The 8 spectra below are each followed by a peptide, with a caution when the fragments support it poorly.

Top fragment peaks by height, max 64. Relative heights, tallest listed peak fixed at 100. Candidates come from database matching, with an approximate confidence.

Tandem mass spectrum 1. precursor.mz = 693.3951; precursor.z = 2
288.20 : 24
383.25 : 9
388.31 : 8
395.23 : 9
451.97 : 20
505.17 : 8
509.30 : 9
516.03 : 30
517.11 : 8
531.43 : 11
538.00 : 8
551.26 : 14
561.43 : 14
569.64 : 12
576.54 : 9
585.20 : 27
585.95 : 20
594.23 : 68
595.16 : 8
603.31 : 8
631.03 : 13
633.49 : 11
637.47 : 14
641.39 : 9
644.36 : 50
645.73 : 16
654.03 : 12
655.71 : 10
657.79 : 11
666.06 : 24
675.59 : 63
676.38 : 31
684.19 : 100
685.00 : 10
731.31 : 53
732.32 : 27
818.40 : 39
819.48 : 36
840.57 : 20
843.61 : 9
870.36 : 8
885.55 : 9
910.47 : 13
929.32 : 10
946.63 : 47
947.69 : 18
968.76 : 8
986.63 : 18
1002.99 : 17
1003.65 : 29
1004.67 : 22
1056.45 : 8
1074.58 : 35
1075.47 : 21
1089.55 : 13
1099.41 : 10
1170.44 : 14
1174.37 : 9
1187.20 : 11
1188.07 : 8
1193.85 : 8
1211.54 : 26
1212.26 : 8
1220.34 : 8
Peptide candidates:
1) VVLAGQSSGAN[Deamidated]IIR	95%
Monoisotopic mass: 1384.7674 Da; Share of listed intensity explained: 52%; Backbone bonds with an ion: 10 of 13; From protein: Carboxylesterase type B domain-containing protein (M408DRAFT_14228, A0A0C3BPZ3); Taxon: Serendipita vermifera; Measured neutral mass: 1384.776 Da
Peak labels:
- y2, 288.20
- y4, 516.03
- y6, 644.36
- y7, 731.31
- y8, 818.40
- y9, 946.63
- y10, 1003.65
- y11, 1074.58
- y11^2, 538.00
- y12^2, 594.23
- b4, 383.25
- b10, 870.36
- b13, 1211.54
- b6-NH3, 551.26
- b7-H2O, 637.47
- b13-H2O, 1193.85
- p-H2O^2, 684.19
- y4 iso1, 517.11
- y7 iso1, 732.32
- y9 iso1, 947.69
- y10 iso1, 1004.67
- y11 iso1, 1075.47

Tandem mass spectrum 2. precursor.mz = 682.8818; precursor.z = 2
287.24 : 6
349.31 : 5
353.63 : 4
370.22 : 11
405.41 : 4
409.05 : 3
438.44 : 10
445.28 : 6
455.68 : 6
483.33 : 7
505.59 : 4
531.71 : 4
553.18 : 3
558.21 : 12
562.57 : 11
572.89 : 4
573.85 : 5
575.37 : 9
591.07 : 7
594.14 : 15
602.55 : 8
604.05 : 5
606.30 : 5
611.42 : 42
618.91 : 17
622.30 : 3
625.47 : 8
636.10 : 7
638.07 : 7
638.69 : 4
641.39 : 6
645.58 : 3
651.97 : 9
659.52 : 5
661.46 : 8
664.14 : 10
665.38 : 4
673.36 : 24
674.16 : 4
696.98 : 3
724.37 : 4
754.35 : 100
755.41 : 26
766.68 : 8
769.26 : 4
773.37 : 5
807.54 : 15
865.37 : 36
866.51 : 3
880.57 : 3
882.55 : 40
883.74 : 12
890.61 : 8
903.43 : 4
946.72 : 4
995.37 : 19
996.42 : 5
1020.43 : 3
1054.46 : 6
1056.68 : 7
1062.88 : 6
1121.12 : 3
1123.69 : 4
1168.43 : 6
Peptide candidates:
1) GALQIQPVLDNS[Dehydrated]K	45%
2) GALQIQPVLD[Dehydrated]NSK	40%
3) something unlisted	15%
From protein: Carbohydrate-binding module family 13 protein (M408DRAFT_26567, A0A0C2WEV1); Taxon: Serendipita vermifera; Measured neutral mass: 1363.749 Da
Peak labels (first sequence):
- y4, 445.28
- y5, 558.21
- y7, 754.35
- y8, 882.55
- y9, 995.37
- y10, 1123.69
- y10^2, 562.57
- y11^2, 618.91
- b4, 370.22
- b5, 483.33
- b6, 611.42
- b8, 807.54
- y8-NH3, 865.37
- y7 iso1, 755.41
- y8-NH3 iso1, 866.51
- y8 iso1, 883.74
- y9 iso1, 996.42

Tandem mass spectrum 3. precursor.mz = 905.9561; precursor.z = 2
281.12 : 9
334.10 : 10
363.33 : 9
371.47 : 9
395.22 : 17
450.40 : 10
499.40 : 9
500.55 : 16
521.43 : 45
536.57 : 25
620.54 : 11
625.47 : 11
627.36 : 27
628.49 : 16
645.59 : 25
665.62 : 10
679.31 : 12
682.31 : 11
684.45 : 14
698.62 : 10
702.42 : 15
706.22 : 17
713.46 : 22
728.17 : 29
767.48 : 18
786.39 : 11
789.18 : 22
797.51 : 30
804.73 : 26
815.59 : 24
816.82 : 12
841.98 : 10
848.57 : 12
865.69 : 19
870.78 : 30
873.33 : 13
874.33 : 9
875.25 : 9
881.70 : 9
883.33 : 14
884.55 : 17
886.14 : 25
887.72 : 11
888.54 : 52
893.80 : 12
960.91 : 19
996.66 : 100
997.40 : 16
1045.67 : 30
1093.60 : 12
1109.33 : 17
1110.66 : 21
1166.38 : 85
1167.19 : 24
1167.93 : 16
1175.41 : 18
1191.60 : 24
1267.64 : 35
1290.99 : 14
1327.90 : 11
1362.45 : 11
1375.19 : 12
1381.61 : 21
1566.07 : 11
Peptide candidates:
1) DTTLLTGIN[Deamidated]NFVASMGR	80%
2) DTTLLTGINN[Deamidated]FVASMGR	15%
From protein: Glucoamylase (M408DRAFT_328496, A0A0C2WVD7); Taxon: Serendipita vermifera; Measured neutral mass: 1809.898 Da
Peak labels (first sequence):
- y3, 363.33
- y4, 450.40
- y5, 521.43
- y6, 620.54
- y7, 767.48
- y8, 881.70
- y9, 996.66
- y11, 1166.38
- y12, 1267.64
- y16^2, 848.57
- b6, 645.59
- b7, 702.42
- b8, 815.59
- b11, 1191.60
- b6-H2O, 627.36
- b7-H2O, 684.45
- b8-H2O, 797.51
- y11 iso1, 1167.19

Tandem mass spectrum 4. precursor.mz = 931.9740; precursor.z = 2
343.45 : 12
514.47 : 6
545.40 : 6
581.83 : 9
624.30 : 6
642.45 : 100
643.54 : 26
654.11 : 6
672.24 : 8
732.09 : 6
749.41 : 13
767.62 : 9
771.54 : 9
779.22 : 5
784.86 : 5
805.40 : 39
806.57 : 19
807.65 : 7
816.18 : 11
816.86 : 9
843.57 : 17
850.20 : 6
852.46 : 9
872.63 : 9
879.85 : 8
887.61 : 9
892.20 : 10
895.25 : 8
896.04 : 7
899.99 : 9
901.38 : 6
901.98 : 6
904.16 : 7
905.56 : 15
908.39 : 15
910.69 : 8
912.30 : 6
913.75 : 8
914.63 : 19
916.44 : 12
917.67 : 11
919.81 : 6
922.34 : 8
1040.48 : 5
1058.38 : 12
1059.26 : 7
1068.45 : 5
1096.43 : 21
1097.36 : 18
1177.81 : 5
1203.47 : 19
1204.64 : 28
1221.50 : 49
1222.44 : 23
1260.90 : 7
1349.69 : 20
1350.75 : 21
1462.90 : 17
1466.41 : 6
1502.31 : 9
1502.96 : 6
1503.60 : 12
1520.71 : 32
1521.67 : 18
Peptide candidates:
1) ADTLID[Dehydrated]GVYQYPTTPAR	80%
2) something unlisted	20%
Measured neutral mass: 1861.933 Da
Peak labels:
- y3, 343.45
- y5, 545.40
- y6, 642.45
- y7, 805.40
- y9, 1096.43
- y12, 1349.69
- y13, 1462.90
- y13^2, 732.09
- b5, 514.47
- b8, 767.62
- b10, 1058.38
- b11, 1221.50
- b14, 1520.71
- y6-H2O, 624.30
- y8-NH3, 916.44
- y16-H2O^2, 887.61
- b8-H2O, 749.41
- b9-H2O, 912.30
- b10-H2O, 1040.48
- b11-H2O, 1203.47
- b11-NH3, 1204.64
- b14-NH3, 1503.60
- y6 iso1, 643.54
- y7 iso1, 806.57
- b10 iso1, 1059.26
- y9 iso1, 1097.36
- b11 iso1, 1222.44
- y12 iso1, 1350.75
- b14 iso1, 1521.67

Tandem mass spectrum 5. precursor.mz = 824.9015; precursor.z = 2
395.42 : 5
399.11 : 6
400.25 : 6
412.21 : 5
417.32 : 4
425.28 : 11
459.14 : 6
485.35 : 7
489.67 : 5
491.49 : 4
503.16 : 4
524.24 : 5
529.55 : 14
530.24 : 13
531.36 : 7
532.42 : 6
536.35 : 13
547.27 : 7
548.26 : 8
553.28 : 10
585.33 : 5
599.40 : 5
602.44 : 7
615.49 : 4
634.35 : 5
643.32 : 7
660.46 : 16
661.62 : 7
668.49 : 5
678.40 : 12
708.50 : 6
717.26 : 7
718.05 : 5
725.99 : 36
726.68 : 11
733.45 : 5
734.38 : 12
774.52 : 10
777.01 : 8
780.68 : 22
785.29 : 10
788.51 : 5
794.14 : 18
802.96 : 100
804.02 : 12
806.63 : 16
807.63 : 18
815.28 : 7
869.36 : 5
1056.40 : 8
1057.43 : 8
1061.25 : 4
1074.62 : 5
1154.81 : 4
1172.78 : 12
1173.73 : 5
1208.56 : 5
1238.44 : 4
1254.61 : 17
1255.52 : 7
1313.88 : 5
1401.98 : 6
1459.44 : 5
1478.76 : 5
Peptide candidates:
1) TPDYVQVTGVGDFTK, carrying a sodium ion in place of a proton (+21.982 Da) at an undetermined site	90%
From protein: Carbohydrate-binding module family 13 protein (M408DRAFT_329827, A0A0C3ATL2); Taxon: Serendipita vermifera; Measured neutral mass: 1647.788 Da
Peak labels:
- y3, 395.42
- y11, 1172.78
- y12^2, 668.49
- y13^2, 725.99
- y14^2, 774.52
- b12, 1254.61
- b4-H2O, 459.14
- b7-H2O, 785.29
- a5, 548.26
- y11 iso1, 1173.73
- b12 iso1, 1255.52

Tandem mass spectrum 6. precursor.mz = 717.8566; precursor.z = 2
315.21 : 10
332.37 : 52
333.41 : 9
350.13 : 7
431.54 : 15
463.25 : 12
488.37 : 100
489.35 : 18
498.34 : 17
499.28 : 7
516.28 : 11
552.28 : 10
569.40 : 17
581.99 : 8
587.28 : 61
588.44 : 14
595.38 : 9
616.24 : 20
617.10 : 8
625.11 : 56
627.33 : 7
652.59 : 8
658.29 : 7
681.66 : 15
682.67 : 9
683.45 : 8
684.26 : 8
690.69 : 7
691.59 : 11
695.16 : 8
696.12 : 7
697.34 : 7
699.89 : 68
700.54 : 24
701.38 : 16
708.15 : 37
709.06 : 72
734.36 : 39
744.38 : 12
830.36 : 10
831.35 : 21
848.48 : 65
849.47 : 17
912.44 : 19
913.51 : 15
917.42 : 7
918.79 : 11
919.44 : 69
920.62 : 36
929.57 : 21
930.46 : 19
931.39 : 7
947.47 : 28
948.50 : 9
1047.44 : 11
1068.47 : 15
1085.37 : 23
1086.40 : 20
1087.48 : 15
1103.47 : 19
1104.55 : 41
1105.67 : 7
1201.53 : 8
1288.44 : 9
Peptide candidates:
1) AN[Deamidated]GSGQANFVGVNAK	85%
2) something unlisted	15%
Monoisotopic mass: 1433.6899 Da; Share of listed intensity explained: 63%; Backbone bonds with an ion: 9 of 14; From protein: Lysine-specific metallo-endopeptidase domain-containing protein (M408DRAFT_53544, A0A0C3AFP3); Taxon: Serendipita vermifera; Measured neutral mass: 1433.699 Da
Peak labels:
- y3, 332.37
- y5, 488.37
- y7, 734.36
- y8, 848.48
- y9, 919.44
- y10, 1047.44
- y11, 1104.55
- y13^2, 625.11
- b6, 516.28
- b10, 947.47
- b12, 1103.47
- b14, 1288.44
- y3-NH3, 315.21
- b6-H2O, 498.34
- b8-NH3, 684.26
- b9-H2O, 830.36
- b10-H2O, 929.57
- b12-H2O, 1085.37
- y6-H2O or b7-H2O, 569.40
- y6 or b7, 587.28
- p-H2O^2, 709.06
- y5 iso1, 489.35
- y8 iso1, 849.47
- y9 iso1, 920.62
- b10 iso1, 948.50
- b12-H2O iso1, 1086.40
- y11 iso1, 1105.67

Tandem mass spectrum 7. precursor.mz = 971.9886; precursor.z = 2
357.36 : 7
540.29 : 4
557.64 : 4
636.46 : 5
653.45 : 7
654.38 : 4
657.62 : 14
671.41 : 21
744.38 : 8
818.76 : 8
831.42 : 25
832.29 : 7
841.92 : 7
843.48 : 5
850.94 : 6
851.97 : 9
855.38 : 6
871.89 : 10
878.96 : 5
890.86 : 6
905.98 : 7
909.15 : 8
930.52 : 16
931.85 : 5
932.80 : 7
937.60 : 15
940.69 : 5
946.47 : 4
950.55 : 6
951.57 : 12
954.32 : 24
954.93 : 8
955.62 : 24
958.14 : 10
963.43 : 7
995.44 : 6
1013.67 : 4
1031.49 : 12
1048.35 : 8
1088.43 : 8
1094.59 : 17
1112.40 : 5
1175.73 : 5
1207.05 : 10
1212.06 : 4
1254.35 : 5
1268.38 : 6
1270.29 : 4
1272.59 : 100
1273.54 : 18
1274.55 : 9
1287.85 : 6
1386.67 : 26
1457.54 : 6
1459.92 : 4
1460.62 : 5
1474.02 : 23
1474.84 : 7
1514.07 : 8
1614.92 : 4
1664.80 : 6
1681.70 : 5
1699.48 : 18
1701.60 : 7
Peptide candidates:
1) IQ[Deamidated]QVSNPSGTVSSGGLGEPK	70%
2) IQQ[Deamidated]VSNPSGTVSSGGLGEPK	25%
From protein: Glucoamylase (M408DRAFT_328496, A0A0C2WVD7); Taxon: Serendipita vermifera; Measured neutral mass: 1941.963 Da
Peak labels (first sequence):
- y7, 657.62
- y8, 744.38
- y9, 831.42
- y10, 930.52
- y11, 1031.49
- y12, 1088.43
- y13, 1175.73
- y14, 1272.59
- y15, 1386.67
- y16, 1474.02
- y18^2, 850.94
- b6, 671.41
- b8, 855.38
- b11, 1112.40
- b5-NH3, 540.29
- b6-H2O, 653.45
- b10-H2O, 995.44
- b11-H2O, 1094.59
- b18-H2O, 1681.70
- y9 iso1, 832.29
- y14 iso1, 1273.54
- y16 iso1, 1474.84

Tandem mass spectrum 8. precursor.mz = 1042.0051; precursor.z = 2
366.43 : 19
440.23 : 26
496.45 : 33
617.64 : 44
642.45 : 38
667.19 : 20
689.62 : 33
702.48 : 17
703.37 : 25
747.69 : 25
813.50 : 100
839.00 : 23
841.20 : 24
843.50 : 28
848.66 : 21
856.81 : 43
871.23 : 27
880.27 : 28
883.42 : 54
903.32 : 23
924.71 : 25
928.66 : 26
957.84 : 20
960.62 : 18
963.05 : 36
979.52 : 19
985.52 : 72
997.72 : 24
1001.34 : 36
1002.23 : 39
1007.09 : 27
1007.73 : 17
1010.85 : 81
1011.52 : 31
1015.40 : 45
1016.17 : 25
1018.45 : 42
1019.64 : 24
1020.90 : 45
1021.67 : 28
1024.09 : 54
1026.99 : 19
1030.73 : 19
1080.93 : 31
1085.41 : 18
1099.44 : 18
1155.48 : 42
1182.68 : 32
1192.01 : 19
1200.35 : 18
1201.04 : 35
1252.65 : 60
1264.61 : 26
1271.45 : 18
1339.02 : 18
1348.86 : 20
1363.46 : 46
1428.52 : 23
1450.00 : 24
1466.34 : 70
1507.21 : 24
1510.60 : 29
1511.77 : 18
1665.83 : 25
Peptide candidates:
1) [Carbamidomethyl]-TPTSEFYNTGDPVAQSIAK	70%
2) something unlisted	30%
Measured neutral mass: 2081.996 Da
Peak labels:
- y6, 617.64
- y8, 813.50
- y9, 928.66
- y10, 985.52
- y13, 1363.46
- y14, 1510.60
- y18^2, 963.05
- b7, 883.42
- b10, 1155.48
- b15, 1665.83
- b6-H2O, 702.48
- b8-H2O, 979.52
- y14 iso1, 1511.77

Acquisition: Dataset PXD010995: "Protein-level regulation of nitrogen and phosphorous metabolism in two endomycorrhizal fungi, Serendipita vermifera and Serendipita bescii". Taxonomy: Serendipita vermifera MAFF 305830. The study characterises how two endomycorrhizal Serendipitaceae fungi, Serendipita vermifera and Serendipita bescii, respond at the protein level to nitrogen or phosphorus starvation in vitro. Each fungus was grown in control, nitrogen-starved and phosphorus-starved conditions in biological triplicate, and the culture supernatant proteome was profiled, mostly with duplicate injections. Cleaved with trypsin. Expect fragment mass errors of up to 0.5 m/z.